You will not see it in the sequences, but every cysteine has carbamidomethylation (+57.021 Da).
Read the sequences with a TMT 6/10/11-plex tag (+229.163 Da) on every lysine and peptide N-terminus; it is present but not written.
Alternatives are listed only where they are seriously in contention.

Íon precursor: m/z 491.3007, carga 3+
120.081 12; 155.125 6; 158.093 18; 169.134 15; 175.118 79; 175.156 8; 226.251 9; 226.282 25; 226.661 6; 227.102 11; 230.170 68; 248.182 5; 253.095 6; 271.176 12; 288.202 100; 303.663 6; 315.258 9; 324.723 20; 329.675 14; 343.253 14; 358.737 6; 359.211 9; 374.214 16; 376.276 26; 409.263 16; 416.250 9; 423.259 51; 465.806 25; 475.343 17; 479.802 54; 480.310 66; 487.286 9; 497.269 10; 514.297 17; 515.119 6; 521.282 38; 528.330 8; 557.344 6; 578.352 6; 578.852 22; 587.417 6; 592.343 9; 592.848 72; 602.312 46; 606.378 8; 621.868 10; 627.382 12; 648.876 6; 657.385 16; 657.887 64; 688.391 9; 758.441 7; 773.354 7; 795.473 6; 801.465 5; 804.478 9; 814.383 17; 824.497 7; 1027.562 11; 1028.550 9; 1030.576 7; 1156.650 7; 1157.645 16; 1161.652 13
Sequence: EKEIPELR
ID confidence: high
Calculated mass: 1470.8812 Da
Precursor error: -0.6 ppm
Matched intensity: 42%
Cleavages seen: 7 of 7
Source protein: DNA repair protein RAD50 (RAD50, Q92878)
Location: 744-751
Protein's organism: Homo sapiens
Observed mass: 1470.880 Da
Order not fixed by the main ion series: none
Marked peaks:
158.093  y1-NH3
175.118  y1
230.170  whole tag
271.176  y2-NH3
288.202  y2
358.737  b2 2+
359.211  b1
423.259  b3 2+
479.802  b4 2+
497.269  y4-NH3
514.297  y4
528.330  b5 2+
557.344  y7 2+
592.848  b6 2+
627.382  y5

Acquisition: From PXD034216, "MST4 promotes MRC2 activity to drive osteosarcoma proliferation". Organism of origin: Homo sapiens. Experimental condition: strain: SaOS-2; material: osteosarcoma cells; tmt mix: MST4 overexpression and empty vector control, three replicates each. Peptides were produced with trypsin as the protease. Tandem mass spectra were obtained on Orbitrap Fusion by means of HCD fragmentation.